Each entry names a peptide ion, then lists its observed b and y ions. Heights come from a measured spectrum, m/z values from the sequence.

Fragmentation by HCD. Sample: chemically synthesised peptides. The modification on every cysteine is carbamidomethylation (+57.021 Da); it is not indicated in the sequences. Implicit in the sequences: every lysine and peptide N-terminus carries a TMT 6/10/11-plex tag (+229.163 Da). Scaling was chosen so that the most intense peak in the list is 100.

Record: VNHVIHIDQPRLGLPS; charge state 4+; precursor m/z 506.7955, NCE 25
	203.103	22 y2
	290.674	2 b3++
	340.208	2 b4++
	396.750	2 b5++
	465.280	3 b6++
	521.822	1 b7++
	570.332	10 b13+++
	579.335	2 b8++
	580.340	2 b3
	608.026	100 b14+++
	792.493	1 b5
	854.994	2 b13++

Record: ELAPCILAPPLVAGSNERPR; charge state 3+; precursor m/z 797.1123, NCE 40
	175.119	14 y1
	214.640	3 y3++
	272.172	12 y2
	359.213	23 b1
	408.210	1 y7++
	428.273	7 y3
	443.728	2 y8++
	472.297	32 b2
	493.262	2 y9++
	543.334	100 b3
	549.804	2 y10++
	557.315	2 y4
	598.331	19 y11++
	640.387	3 b4
	646.857	29 y12++
	671.358	2 y5
	682.376	4 y13++
	758.390	2 y6
	800.417	62 b5
	815.412	7 y7
	886.449	12 y8
	913.501	36 b6
	924.001	4 y17++
	959.520	1 y18++
	985.517	7 y9
	1026.586	16 b7
	1097.623	10 b8
	1098.601	8 y10
	1108.109	1 b19++
	1195.654	13 y11
	1292.707	18 y12
	1363.744	3 y13
	1476.828	1 y14

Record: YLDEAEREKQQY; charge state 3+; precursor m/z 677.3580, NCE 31
	182.081	5 y1
	310.140	4 y2
	393.234	26 b1
	438.198	2 y3
	506.318	12 b2
	540.804	47 y6++
	553.788	12 b7++
	605.325	4 y7++
	618.309	10 b8++
	621.345	97 b3
	640.843	64 y8++
	705.365	100 y9++
	750.387	31 b4
	762.878	10 y10++
	795.456	8 y4
	796.938	2 b9++
	819.420	18 y11++
	821.424	14 b5
	860.967	2 b10++
	924.499	8 y5
	950.467	12 b6
	1235.611	2 b8

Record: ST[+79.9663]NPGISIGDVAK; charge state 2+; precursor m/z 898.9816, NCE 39
	317.202	49 b1
	376.276	98 y1
	447.313	66 y2
	498.216	14 b2
	546.381	100 y3
	593.356	5 y10++
	612.259	16 b3
	661.408	16 y4
	718.430	61 y5
	766.333	5 b5
	831.514	22 y6
	879.417	3 b6
	918.546	54 y7
	1031.630	11 y8
	1088.651	9 y9
	1185.704	48 y10
	1251.582	3 b10
	1299.747	10 y11

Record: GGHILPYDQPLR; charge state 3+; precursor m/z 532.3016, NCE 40
	175.119	7 y1
	241.140	23 b3++
	287.192	1 b1
	297.682	5 b4++
	344.213	11 b2
	385.256	8 y3
	444.732	4 y7++
	481.272	100 b3
	513.314	25 y4
	594.356	15 b4
	628.341	10 y5
	707.440	4 b5
	791.405	11 y6
	888.457	30 y7
	1001.541	2 y8